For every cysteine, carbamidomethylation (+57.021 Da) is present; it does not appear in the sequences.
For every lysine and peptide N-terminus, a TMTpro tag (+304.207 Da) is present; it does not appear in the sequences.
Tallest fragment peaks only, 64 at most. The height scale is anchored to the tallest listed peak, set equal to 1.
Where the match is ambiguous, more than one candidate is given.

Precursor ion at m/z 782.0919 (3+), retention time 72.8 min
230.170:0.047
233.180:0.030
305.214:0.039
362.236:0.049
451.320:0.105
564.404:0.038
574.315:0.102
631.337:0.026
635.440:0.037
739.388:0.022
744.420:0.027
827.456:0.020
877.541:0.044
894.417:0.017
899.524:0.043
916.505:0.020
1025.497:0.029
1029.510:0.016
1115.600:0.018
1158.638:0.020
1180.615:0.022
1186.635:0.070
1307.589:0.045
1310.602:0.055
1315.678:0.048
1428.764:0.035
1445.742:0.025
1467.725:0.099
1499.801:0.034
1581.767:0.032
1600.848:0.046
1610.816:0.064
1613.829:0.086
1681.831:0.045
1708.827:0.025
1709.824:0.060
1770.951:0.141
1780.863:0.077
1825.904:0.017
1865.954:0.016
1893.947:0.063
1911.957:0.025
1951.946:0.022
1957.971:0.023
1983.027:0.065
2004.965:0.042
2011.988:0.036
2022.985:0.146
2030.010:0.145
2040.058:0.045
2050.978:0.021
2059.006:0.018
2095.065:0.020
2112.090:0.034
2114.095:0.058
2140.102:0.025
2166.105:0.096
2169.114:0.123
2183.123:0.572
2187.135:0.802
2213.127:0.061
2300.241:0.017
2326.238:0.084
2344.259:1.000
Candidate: GPDGLTALEATDNQAIK with a sodium ion in place of a proton (+21.982 Da); the site is not settled (very likely)
Protein: Myotrophin (Mtpn, P62775); Protein positions: 98-114; Species: Rattus norvegicus
Peaks accounted for:
mz,ion
2344.259,parent
1770.951,y14
451.320,y1
574.315,b3
1467.725,b12
1780.863,b15
1186.635,y8
1983.027,y16
1893.947,b16
1709.824,b14
362.236,b1
1315.678,y9
1600.848,y12
1681.831,a14
877.541,y5
305.214,whole tag
564.404,y2
635.440,y3
1428.764,y10
1499.801,y11
1581.767,b13
744.420,b5
631.337,b4
916.505,b7
827.456,b6-18
1158.638,b9
1115.600,y7
1865.954,a16

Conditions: Taxon: Rattus norvegicus. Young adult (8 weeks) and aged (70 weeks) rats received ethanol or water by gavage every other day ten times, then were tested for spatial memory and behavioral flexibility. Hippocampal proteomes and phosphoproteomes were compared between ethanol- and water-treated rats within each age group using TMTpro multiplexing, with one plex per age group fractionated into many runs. Sample details: material: hippocampus; time: aged (70 weeks old at start); tmt mix: ethanol gavage and water gavage rats; fraction: 19. Proteolysis: trypsin. MS used: Q Exactive HF.